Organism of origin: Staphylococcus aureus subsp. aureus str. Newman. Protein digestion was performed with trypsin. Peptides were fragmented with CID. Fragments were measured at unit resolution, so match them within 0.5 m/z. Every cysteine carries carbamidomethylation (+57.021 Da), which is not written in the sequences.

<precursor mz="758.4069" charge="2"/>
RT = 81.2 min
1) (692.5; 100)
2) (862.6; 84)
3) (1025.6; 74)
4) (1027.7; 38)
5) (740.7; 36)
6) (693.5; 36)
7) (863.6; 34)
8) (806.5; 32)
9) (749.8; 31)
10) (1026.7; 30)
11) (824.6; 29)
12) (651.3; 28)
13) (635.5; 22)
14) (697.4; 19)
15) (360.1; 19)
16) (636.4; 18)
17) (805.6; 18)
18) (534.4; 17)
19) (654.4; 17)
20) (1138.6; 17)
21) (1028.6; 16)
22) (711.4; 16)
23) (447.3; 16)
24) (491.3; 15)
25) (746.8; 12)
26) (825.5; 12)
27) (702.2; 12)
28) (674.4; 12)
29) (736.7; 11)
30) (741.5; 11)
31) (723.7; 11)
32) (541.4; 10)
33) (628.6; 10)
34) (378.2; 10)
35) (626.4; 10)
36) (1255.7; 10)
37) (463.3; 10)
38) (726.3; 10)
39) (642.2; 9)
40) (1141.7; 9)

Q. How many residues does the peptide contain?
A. 14 residues long.

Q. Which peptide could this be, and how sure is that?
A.
* LTYIYGIGTSTAQK, 99%

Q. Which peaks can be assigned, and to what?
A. 447.3 [y4]; 534.4 [y5]; 635.5 [y6]; 692.5 [y7]; 805.6 [y8]; 862.6 [y9]; 1025.6 [y10]; 1138.6 [y11]; 702.2 [y13^2]; 378.2 [b3]; 491.3 [b4]; 654.4 [b5]; 711.4 [b6]; 824.6 [b7]; 674.4 [y7-H2O]; 806.5 [b7-H2O]; 463.3 [a4]; 626.4 [a5]; 749.8 [parent-H2O^2]; 693.5 [y7+i]; 825.5 [b7+i]; 863.6 [y9+i]; 1026.7 [y10+i]

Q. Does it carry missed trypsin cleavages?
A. None.

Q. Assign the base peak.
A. m/z 692.5 represents y7, namely the last 7 residues (GTSTAQK), charge 1+.

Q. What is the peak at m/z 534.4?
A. m/z 534.4 is assigned as y5, that is, the last 5 residues (STAQK), charge 1+.

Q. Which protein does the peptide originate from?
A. Small ribosomal subunit protein uS13 (rpsM, A6QJ68), residues 19 to 32.